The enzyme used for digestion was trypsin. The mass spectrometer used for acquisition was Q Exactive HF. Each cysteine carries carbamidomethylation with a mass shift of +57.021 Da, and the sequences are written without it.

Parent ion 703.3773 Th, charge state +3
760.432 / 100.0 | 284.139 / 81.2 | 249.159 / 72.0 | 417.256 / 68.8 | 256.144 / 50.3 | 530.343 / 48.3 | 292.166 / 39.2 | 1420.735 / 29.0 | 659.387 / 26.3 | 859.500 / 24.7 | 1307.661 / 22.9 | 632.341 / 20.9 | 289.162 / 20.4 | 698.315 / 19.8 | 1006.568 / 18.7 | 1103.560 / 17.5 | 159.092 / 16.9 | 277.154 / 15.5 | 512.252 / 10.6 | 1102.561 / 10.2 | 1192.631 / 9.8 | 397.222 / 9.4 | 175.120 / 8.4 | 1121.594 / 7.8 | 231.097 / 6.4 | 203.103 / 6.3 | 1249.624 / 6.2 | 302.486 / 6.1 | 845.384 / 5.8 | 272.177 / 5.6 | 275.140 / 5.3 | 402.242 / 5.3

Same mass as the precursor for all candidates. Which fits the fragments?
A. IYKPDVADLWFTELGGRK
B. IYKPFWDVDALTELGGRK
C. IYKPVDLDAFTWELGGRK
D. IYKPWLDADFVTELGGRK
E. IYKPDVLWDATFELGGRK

D, namely IYKPWLDADFVTELGGRK. Matches among the b and y ions: 5 for A, 5 for B, 5 for C, 13 for D and 4 for E.

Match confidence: almost certain, 99%
What each peak is: 159.092 -> Imm-W, 203.103 -> internal-TE-CO, 231.097 -> internal-TE, 249.159 -> a2, 256.144 -> internal-PW-CO, 277.154 -> b2, 284.139 -> internal-PW, 292.166 -> internal-YK, 397.222 -> internal-PWL, 417.256 -> y4, 512.252 -> internal-PWLD, 530.343 -> y5, 659.387 -> y6, 698.315 -> internal-PWLDAD, 760.432 -> y7, 859.500 -> y8, 1006.568 -> y9, 1102.561 -> b9, 1121.594 -> y10, 1192.631 -> y11, 1249.624 -> b10, 1307.661 -> y12, 1420.735 -> y13